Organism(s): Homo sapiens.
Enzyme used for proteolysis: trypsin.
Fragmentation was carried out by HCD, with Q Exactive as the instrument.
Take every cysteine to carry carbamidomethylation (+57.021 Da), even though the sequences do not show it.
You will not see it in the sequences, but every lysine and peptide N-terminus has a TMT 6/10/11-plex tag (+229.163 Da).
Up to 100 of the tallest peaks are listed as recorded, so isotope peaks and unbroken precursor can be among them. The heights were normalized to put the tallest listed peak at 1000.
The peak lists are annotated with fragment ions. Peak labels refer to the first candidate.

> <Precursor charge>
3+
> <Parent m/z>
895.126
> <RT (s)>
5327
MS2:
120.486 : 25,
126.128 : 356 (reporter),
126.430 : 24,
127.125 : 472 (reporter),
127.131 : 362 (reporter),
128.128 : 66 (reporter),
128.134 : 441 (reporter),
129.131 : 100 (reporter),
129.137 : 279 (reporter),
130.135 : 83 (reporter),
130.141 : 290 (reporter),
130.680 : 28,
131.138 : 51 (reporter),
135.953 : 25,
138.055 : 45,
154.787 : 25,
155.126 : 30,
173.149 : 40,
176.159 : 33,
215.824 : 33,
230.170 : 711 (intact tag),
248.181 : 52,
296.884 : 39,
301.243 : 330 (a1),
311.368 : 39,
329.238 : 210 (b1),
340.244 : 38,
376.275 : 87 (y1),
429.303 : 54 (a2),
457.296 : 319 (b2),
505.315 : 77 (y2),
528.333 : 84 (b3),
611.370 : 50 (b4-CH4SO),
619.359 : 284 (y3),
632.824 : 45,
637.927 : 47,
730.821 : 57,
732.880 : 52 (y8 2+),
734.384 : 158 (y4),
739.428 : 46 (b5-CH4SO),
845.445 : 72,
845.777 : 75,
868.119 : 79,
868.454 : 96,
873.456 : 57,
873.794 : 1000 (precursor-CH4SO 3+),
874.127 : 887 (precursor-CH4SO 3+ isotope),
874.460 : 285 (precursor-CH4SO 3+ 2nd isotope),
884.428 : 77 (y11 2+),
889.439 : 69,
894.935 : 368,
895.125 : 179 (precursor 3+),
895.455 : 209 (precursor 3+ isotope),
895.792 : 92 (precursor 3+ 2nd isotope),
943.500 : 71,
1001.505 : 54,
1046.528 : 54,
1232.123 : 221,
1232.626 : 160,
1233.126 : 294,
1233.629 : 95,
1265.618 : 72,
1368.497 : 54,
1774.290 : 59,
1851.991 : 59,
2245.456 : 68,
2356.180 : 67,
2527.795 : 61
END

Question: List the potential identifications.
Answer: {"VQAM(+15.99)QISSEKEEDDNEK": 0.99}

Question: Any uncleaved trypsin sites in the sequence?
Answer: The peptide has 1, after K10.